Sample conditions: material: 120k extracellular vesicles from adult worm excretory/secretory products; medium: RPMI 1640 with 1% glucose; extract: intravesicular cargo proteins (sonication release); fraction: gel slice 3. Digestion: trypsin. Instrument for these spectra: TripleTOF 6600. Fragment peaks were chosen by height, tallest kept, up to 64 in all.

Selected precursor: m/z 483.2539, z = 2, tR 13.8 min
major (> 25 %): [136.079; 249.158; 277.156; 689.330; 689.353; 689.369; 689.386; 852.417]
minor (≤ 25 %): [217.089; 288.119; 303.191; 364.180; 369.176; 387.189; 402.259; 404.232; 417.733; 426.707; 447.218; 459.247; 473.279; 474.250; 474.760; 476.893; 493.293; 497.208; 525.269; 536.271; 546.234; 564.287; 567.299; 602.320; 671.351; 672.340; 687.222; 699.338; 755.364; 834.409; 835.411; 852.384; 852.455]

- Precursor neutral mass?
  Subtract 1.00728 from the m/z and multiply the result by 2: 964.493 Da.

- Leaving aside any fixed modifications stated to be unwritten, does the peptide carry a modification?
  No modifications to list.

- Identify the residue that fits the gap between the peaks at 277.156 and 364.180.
  The observed gap, 87.024, agrees with the residue mass of serine (S), 87.032.

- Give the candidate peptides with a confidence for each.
  IYSEAVQR (almost certain)

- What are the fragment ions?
  402.259 y3
473.279 y4
602.320 y5
689.353 y6
852.417 y7
426.707 y7(2+)
277.156 b2
364.180 b3
564.287 b5
671.351 y6-H2O
672.340 y6-NH3
834.409 y7-H2O
835.411 y7-NH3
546.234 b5-H2O
249.158 a2
536.271 a5
474.250 precursor-H2O(2+)
474.760 precursor-NH3(2+)
288.119 int SEA
387.189 int SEAV

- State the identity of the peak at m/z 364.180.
  The ion at m/z 364.180 is b3, corresponding to the first 3 residues (IYS), charge 1+.

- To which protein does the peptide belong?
  Gamma-soluble NSF attachment protein (T265_07569, A0A074ZGP8), residues 231 to 238.